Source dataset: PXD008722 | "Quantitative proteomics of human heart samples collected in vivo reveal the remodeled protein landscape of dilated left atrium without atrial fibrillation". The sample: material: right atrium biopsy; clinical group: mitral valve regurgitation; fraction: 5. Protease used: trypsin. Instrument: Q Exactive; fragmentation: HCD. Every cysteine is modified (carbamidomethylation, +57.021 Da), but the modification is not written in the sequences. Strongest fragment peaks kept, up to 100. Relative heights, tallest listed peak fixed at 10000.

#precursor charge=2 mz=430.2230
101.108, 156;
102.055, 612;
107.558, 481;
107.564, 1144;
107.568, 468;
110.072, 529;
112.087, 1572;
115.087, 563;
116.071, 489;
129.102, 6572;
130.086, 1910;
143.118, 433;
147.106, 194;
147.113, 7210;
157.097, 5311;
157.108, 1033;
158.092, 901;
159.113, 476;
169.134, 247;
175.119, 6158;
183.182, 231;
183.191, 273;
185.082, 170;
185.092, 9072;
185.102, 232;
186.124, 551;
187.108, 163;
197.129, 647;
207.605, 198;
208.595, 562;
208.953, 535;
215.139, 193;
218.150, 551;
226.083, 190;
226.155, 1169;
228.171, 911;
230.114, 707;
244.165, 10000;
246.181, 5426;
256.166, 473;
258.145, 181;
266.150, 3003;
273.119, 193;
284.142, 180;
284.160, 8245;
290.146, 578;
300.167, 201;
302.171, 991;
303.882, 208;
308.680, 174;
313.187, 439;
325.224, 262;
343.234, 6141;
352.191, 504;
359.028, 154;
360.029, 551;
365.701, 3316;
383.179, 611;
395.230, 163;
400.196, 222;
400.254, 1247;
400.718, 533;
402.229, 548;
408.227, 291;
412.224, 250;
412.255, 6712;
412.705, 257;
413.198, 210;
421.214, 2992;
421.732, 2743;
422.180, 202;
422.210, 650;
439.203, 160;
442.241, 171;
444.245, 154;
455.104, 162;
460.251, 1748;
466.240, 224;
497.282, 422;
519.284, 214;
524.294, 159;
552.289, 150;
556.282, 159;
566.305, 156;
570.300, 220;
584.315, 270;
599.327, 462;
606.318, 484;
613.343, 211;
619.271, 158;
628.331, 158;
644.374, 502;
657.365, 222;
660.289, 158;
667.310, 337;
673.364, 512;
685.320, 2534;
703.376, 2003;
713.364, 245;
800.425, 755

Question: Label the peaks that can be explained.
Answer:
* 175.119 = y1
* 290.146 = y2
* 460.251 = y4
* 308.680 = y5 2+
* 365.701 = y6 2+
* 400.196 = b3
* 570.300 = b5
* 685.320 = b6
* 157.108 = y1-H2O
* 158.092 = y1-NH3
* 273.119 = y2-NH3
* 442.241 = y4-H2O
* 599.327 = y5-NH3
* 300.167 = y5-NH3 2+
* 713.364 = y6-NH3
* 226.083 = b2-H2O
* 439.203 = b4-H2O
* 552.289 = b5-H2O
* 667.310 = b6-H2O
* 102.055 = a1
* 421.214 = precursor-H2O 2+
* 112.087 = imm R-NH3

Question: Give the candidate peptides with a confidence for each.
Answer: ENRGLDR
Reliability: 95%
Alternative assignments: none in contention

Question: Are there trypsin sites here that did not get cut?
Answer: n = 1; after R3.

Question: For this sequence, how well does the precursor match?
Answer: m/z calculated: 430.2227. Resulting error: +0.8 ppm.